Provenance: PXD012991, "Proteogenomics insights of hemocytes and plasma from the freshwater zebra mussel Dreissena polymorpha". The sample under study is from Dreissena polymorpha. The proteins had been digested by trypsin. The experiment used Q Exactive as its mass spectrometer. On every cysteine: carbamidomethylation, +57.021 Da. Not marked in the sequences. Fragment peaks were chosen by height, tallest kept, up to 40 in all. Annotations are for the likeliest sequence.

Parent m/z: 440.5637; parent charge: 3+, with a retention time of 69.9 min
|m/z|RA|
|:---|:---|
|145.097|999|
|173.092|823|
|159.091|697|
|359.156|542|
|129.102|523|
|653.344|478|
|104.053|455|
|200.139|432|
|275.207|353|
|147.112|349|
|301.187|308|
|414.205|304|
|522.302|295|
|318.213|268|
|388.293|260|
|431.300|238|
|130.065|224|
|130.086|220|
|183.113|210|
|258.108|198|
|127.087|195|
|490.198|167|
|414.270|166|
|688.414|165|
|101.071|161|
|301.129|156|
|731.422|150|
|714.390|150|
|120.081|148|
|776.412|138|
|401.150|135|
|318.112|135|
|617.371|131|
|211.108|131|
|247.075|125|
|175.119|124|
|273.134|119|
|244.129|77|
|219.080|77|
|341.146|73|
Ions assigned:
147.112 y1 +K
318.213 y2 +K[Carbamyl]
431.300 y3 +L
617.371 y4 +W
731.422 y5 +N
173.092 b2 +TA
244.129 b3 +A
359.156 b4 +D
490.198 b5 +M
129.102 y1-H2O
130.086 y1-NH3
301.187 y2-NH3
414.270 y3-NH3
714.390 y5-NH3
341.146 b4-H2O
145.097 a2
219.080 int DM-CO
247.075 int DM
258.108 int AAD
273.134 int NW-CO
301.129 int NW
318.112 int ADM
104.053 imm. M
159.091 imm. W
Possible peptides:
  TAADMVNWLK[Carbamyl]K, probability 90%
Molecular formula: C58H94N16O17S | Bond coverage: 9 of 10 | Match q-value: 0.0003 | Protein's organism: Dreissena polymorpha | Neutral mass: 1318.669 Da | Residues whose order the peaks leave open: T1-A2